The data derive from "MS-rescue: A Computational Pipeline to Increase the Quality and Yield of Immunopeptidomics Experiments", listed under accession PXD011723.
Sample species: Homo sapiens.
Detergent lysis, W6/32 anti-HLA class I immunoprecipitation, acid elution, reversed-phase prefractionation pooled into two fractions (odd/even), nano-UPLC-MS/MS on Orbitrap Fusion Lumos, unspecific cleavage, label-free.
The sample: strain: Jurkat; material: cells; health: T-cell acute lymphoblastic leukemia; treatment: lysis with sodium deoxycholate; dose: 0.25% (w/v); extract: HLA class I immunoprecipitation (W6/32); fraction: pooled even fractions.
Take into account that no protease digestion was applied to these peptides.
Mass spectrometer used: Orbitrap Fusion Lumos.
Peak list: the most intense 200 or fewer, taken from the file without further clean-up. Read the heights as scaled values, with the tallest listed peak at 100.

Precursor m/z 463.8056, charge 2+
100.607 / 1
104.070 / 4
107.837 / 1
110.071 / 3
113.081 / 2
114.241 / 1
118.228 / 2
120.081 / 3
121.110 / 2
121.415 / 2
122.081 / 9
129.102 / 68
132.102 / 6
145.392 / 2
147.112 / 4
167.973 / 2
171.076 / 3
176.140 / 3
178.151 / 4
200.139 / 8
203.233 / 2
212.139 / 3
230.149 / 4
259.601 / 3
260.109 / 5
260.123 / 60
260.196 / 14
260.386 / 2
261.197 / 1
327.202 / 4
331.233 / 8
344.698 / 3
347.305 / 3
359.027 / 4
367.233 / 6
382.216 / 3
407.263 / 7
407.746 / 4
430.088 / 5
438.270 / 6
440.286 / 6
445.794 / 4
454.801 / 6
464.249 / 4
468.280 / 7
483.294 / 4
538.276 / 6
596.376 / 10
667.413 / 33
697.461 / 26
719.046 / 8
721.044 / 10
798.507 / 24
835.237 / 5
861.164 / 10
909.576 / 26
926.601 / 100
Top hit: KTGPVLAKL (prob. 99%)
Molecular formula: C43H79N11O11 | Bond coverage: 6 of 8 | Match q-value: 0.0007 | Species: Homo sapiens | Order not fixed by the main ion series: G3-V5
Peak identities:
* 132.102 = y1
* 260.196 = y2
* 331.233 = y3
* 697.461 = y7
* 798.507 = y8
* 230.149 = b2
* 483.294 = b5
* 596.376 = b6
* 667.413 = b7
* 212.139 = b2-H2O
* 454.801 = prec-H2O²⁺
* 926.601 = prec
* 367.233 = int GPVL
* 261.197 = y2 iso1